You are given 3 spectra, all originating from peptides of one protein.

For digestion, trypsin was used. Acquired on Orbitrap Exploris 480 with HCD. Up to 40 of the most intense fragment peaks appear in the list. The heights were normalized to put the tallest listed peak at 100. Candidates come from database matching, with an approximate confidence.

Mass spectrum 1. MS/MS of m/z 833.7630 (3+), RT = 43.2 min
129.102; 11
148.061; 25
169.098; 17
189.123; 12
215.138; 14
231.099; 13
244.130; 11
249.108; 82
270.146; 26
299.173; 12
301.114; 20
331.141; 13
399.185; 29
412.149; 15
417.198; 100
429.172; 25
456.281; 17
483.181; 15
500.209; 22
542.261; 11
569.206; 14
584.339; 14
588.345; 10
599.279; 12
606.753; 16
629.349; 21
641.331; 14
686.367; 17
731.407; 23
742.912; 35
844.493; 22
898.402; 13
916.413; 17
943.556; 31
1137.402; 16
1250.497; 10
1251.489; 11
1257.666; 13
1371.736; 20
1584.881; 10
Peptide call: DKVIQFLVDQANIVAQDGQPATE
Confidence: confident, 99%
Alternative assignments: none in contention
Annotated peaks:
y1 148.061
y2 249.108
y4 417.198
y9 916.413
b2 244.130
b4 456.281
b5 584.339
b6 731.407
b7 844.493
b8 943.556
b11 1257.666
b11^2 629.349
b12 1371.736
b12^2 686.367
b13^2 742.912
y2-18 231.099
y4-18 399.185
y9-18 898.402
internal PA 169.098
internal PAT 270.146
internal ANI 299.173
internal QDG 301.114
internal DQAN 429.172

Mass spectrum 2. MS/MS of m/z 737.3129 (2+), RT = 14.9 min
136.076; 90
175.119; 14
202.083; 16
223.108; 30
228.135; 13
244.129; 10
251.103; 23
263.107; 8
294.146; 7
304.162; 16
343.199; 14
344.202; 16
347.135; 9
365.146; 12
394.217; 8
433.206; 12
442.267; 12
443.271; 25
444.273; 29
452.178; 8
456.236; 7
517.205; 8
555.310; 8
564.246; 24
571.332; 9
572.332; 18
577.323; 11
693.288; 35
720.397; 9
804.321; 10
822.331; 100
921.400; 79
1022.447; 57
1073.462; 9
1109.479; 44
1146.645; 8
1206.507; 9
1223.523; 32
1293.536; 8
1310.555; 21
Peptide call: YSNSTVEEMEER
Confidence: confident, 99%
Alternative assignments: none in contention
Annotated peaks:
y1 175.119
y2 304.162
y3 433.206
y4 564.246
y5 693.288
y6 822.331
y7 921.400
y8 1022.447
y9 1109.479
y10 1223.523
y11 1310.555
b2 251.103
b3 365.146
b4 452.178
y6-18 804.321
y10-17 1206.507
y11-17 1293.536
b3-18 347.135
a2 223.108
internal SN 202.083
imm. Y 136.076

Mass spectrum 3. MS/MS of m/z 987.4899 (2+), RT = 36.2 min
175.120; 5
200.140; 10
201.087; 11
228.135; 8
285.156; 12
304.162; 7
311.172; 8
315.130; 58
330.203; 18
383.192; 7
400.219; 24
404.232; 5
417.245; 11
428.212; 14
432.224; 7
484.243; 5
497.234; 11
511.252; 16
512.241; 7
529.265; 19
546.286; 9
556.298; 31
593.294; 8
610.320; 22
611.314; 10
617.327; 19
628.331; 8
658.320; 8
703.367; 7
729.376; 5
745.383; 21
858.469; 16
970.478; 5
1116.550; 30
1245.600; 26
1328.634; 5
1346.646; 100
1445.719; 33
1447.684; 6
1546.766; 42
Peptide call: AENITVTEEEIQAEIER
Confidence: confident, 99%
Alternative assignments: none in contention
Annotated peaks:
y1 175.120
y2 304.162
y3 417.245
y4 546.286
y5 617.327
y6 745.383
y7 858.469
y9 1116.550
y10 1245.600
y11 1346.646
y12 1445.719
y13 1546.766
b2 201.087
b3 315.130
b4 428.212
b5 529.265
b6 628.331
b7 729.376
y3-17 400.219
y8-17 970.478
y11-18 1328.634
b5-18 511.252
b5-17 512.241
b6-18 610.320
internal NI-28 200.140
internal NI 228.135

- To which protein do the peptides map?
  Trigger factor (tig, A0A1M6IYP4, Desulfofundulus thermosubterraneus).

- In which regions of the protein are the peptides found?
  YSNSTVEEMEER (336-347), AENITVTEEEIQAEIER (368-384), DKVIQFLVDQANIVAQDGQPATE (416-438).

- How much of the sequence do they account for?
  Of 438 residues, they cover 52 (12%).